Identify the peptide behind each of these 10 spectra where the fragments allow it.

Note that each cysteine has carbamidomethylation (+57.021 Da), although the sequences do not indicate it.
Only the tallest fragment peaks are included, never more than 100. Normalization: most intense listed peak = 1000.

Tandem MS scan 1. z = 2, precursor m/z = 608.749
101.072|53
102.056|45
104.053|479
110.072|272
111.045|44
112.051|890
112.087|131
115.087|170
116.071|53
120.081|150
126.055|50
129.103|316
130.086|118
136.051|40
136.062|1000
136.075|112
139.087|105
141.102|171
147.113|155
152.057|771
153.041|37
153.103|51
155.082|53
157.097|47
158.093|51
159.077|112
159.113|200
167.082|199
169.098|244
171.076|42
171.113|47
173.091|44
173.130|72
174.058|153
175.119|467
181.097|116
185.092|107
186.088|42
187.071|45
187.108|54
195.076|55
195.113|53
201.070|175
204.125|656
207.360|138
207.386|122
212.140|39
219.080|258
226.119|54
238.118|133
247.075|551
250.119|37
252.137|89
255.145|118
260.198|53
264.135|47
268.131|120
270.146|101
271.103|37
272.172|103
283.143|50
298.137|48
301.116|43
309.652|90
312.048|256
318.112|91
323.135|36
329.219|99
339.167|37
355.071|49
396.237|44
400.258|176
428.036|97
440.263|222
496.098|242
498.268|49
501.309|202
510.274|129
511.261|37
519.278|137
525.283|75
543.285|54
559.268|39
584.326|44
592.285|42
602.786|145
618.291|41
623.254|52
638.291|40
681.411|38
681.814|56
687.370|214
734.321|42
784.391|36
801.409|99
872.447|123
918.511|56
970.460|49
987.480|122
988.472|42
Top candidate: MDANGETAS[+79.9663]LK
ID confidence: 95%
Other candidates: MDANGET[+79.9663]ASLK (prob. 5%)
Elemental formula: C45H78N13O22PS | Bond coverage: 4 of 10
Fragment assignments, assuming the first: y1 147.113; y2 260.198; b2 247.075; b3 318.112; y1-H2O 129.103; y1-NH3 130.086; y3-H3PO4 329.219; y4-H3PO4 400.258; y5-H3PO4 501.309; y7-H3PO4 687.370; y8-H3PO4 801.409; y9-H3PO4 872.447; y10-H3PO4 987.480; a2 219.080; int(DAN) 301.116; imm(E) 102.056; imm(M) 104.053; y10-H3PO4 13C 988.472

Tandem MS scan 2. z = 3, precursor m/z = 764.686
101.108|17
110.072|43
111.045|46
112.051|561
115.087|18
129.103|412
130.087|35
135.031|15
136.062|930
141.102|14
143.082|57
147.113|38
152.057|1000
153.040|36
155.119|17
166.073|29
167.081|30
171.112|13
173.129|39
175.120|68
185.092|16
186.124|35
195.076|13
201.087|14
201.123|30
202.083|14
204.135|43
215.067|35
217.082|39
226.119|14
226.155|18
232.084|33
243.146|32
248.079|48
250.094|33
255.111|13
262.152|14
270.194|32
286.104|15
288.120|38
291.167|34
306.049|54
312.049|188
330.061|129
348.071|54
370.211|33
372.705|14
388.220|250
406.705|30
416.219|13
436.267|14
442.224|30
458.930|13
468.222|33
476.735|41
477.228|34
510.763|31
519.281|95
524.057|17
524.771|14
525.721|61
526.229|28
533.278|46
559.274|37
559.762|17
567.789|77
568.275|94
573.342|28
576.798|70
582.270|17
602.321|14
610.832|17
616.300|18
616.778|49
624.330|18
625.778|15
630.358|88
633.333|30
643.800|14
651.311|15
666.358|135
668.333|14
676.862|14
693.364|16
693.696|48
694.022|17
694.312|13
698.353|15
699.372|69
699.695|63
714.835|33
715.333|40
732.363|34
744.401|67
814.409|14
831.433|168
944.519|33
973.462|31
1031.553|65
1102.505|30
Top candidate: KTDRQS[+79.9663]NAS[+79.9663]ISLSNGGKPSGK
ID confidence: 60%
Other candidates: KT[+79.9663]DRQSNAS[+79.9663]ISLSNGGKPSGK (prob. 35%)
Fragment assignments, assuming the first: y1 147.113; y2 204.135; y3 291.167; y4 388.220; y6 573.342; y7 630.358; y8 744.401; y8²⁺ 372.705; y9 831.433; y9²⁺ 416.219; y10 944.519; y11 1031.553; y1-H2O 129.103; y1-NH3 130.087; y2-H2O 186.124; y4-H2O 370.211; y9-NH3 814.409; b7-H3PO4²⁺ 406.705; b8-H3PO4²⁺ 442.224; b9-H3PO4²⁺ 525.721; b10-H3PO4²⁺ 582.270; b11-H3PO4²⁺ 625.778; a1 101.108; b9-H3PO4²⁺ 13C 526.229

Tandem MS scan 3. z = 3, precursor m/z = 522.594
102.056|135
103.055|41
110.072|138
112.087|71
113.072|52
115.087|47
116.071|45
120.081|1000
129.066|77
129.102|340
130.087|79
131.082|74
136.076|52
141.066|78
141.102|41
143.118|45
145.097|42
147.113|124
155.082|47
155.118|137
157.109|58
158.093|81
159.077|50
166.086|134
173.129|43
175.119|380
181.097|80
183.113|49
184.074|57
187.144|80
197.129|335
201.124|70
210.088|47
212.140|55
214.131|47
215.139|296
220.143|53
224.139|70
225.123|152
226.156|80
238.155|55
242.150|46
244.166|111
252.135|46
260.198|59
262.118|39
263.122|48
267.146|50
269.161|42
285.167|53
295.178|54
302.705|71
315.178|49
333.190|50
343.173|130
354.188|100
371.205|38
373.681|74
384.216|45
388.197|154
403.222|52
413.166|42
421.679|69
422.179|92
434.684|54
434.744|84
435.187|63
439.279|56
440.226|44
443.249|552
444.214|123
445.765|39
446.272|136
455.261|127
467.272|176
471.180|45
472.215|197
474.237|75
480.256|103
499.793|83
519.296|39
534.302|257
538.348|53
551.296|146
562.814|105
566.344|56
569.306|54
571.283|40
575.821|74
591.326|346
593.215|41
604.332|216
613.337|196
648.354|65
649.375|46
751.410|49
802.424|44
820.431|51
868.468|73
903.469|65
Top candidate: none found

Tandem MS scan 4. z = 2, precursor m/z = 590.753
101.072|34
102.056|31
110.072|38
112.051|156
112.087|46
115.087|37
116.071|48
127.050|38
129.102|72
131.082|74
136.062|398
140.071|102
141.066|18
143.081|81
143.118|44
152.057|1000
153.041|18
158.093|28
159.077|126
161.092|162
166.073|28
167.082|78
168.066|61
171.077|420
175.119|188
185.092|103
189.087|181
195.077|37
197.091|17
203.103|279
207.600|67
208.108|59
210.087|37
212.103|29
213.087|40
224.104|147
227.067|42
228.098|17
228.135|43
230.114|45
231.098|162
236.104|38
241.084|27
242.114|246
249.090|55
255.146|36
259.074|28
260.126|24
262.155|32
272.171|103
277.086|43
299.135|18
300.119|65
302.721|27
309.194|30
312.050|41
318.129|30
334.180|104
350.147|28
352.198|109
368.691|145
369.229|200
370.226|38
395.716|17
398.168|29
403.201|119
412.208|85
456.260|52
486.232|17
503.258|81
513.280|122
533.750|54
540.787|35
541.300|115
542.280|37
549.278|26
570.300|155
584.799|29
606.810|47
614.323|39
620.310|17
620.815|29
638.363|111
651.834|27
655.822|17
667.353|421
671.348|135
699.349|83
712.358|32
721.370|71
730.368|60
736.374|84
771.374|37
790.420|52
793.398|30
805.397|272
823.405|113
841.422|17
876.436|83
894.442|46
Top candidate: TSASS[+79.9663]PGGSPPR
ID confidence: 98%
Elemental formula: C44H74N15O21P | Bond coverage: 9 of 11
Fragment assignments: y1 175.119; y2 272.171; y3 369.229; y4 456.260; y5 513.280; y6 570.300; y7 667.353; y7²⁺ 334.180; b2 189.087; b3 260.126; y1-NH3 158.093; y2-NH3 255.146; y3-NH3 352.198; y8-H3PO4 736.374; y8-H3PO4²⁺ 368.691; y9-H3PO4 823.405; y9-H3PO4²⁺ 412.208; y10-H3PO4 894.442; b2-H2O 171.077; b3-H2O 242.114; a2 161.092; int(PGG) 212.103; int(PGGS) 299.135; imm(R-NH3) 112.087; y3 13C 370.226

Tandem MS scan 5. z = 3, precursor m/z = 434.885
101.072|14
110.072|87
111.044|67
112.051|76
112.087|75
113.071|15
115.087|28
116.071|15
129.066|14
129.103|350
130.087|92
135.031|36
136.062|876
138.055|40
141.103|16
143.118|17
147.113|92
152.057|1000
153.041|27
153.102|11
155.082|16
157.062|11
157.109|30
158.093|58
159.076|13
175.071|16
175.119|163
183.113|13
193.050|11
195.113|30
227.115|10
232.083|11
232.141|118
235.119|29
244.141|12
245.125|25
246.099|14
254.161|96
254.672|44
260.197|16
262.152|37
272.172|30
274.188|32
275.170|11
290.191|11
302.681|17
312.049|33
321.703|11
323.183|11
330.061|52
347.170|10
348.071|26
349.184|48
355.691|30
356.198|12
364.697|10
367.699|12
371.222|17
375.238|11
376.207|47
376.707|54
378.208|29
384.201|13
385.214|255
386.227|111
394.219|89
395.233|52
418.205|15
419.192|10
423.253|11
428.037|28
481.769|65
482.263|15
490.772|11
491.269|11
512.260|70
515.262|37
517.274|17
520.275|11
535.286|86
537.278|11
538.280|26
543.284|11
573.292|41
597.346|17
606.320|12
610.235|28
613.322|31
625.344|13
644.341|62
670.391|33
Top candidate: KKSVSS[+79.9663]AVSSSR
ID confidence: 40%
Other candidates: KKSVS[+79.9663]SAVSSSR (prob. 35%); KKS[+79.9663]VSSAVSSSR (prob. 25%)
Fragment assignments, assuming the first: y1 175.119; y2 262.152; y3 349.184; y5 535.286; y6 606.320; b2²⁺ 129.103; y1-H2O 157.109; y1-NH3 158.093; y2-H2O 244.141; y2-NH3 245.125; y4-H2O 418.205; y4-NH3 419.192; y5-H2O 517.274; b7-H3PO4 670.391; imm(R-NH3) 112.087

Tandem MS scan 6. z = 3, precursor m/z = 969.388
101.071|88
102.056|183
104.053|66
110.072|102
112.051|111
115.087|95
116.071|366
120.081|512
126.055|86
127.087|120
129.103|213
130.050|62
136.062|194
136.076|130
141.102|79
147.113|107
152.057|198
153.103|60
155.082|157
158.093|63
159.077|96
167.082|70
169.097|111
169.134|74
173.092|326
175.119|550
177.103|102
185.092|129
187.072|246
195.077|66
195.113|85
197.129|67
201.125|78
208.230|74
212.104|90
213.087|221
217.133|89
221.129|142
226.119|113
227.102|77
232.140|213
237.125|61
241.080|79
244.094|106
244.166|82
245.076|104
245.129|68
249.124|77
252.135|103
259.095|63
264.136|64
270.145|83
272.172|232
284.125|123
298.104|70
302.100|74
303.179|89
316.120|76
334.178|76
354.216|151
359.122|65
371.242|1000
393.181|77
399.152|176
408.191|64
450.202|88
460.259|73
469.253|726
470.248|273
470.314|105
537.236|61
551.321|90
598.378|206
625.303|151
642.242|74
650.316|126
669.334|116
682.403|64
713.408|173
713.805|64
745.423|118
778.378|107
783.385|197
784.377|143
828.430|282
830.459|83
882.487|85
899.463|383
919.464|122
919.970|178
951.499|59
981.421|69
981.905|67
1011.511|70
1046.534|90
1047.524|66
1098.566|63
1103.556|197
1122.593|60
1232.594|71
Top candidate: unidentified

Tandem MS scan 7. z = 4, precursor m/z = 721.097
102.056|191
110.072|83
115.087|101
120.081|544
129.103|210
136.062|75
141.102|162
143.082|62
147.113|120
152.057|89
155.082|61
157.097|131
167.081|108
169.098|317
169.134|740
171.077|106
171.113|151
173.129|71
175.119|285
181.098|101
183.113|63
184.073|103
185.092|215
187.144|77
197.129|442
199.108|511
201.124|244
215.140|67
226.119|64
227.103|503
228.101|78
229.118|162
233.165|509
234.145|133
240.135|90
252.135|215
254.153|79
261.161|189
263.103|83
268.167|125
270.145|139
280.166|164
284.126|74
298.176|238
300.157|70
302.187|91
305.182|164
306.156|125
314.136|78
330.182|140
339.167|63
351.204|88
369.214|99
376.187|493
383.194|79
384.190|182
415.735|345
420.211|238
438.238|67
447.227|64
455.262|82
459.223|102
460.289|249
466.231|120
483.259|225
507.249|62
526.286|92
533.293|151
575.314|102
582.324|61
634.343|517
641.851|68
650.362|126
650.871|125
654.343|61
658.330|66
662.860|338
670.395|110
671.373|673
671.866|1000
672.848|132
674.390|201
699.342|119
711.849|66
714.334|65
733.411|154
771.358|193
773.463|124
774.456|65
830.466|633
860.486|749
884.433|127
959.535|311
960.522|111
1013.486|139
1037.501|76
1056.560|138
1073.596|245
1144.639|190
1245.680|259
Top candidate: no confident match

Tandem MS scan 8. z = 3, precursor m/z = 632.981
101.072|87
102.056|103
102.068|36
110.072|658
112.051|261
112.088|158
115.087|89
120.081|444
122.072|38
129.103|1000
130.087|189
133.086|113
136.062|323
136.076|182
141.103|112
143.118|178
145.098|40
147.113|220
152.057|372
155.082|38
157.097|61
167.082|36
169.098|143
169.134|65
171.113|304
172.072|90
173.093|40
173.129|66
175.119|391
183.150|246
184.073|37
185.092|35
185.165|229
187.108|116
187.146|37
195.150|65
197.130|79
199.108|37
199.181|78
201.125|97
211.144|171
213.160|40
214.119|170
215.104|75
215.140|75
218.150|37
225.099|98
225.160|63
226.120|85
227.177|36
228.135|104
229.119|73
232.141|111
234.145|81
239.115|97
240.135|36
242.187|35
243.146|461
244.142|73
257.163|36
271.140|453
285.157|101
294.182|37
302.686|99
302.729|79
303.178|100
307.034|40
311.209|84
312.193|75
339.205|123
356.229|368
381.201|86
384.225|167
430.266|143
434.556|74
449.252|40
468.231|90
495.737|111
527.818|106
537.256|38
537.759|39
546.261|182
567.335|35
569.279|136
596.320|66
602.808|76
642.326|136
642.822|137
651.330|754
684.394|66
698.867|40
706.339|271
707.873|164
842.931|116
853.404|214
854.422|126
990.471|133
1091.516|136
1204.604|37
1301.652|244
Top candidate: no confident match

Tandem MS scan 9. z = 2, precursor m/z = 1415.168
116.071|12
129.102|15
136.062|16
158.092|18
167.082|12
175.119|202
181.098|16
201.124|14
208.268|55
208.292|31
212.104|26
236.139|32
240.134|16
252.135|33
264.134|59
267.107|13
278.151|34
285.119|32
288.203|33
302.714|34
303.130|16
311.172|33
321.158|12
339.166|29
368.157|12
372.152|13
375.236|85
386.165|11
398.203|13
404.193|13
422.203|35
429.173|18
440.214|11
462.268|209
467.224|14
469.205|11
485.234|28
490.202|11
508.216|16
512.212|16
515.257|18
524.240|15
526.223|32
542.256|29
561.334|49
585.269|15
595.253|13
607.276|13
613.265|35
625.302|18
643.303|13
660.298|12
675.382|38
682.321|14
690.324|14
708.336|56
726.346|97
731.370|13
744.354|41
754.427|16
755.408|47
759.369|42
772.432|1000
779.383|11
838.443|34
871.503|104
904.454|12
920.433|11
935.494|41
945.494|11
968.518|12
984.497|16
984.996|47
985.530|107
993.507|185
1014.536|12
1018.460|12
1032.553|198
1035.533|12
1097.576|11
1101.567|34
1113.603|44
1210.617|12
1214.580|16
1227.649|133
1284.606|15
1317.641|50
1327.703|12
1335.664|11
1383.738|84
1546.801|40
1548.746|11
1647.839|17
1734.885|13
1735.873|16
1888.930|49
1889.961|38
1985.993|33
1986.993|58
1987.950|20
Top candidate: unknown

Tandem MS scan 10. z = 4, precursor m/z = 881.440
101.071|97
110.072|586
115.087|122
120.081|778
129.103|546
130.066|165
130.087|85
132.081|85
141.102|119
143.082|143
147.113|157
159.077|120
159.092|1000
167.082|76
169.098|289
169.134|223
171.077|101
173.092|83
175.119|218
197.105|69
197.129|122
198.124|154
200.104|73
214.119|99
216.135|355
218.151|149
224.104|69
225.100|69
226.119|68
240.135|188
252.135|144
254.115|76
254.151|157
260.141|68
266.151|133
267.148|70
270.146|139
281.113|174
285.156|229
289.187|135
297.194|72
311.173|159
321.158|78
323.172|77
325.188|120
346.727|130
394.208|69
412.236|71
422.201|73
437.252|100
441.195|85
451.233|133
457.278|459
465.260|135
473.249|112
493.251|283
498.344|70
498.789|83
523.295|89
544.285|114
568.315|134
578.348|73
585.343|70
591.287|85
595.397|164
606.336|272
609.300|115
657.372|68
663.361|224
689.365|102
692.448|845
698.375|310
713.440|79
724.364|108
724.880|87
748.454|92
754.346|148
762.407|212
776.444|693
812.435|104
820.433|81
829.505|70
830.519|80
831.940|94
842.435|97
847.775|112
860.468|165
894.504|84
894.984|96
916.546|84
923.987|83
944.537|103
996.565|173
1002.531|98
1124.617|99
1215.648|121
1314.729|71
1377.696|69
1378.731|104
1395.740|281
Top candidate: not identified

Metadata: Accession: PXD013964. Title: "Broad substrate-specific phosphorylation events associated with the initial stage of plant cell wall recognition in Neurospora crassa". Taxonomy: Neurospora crassa. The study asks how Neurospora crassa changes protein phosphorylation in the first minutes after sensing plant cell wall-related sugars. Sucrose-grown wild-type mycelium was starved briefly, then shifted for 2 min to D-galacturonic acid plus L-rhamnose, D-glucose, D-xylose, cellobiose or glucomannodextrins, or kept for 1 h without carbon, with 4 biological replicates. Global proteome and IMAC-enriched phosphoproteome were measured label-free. The spectra were recorded on Q Exactive.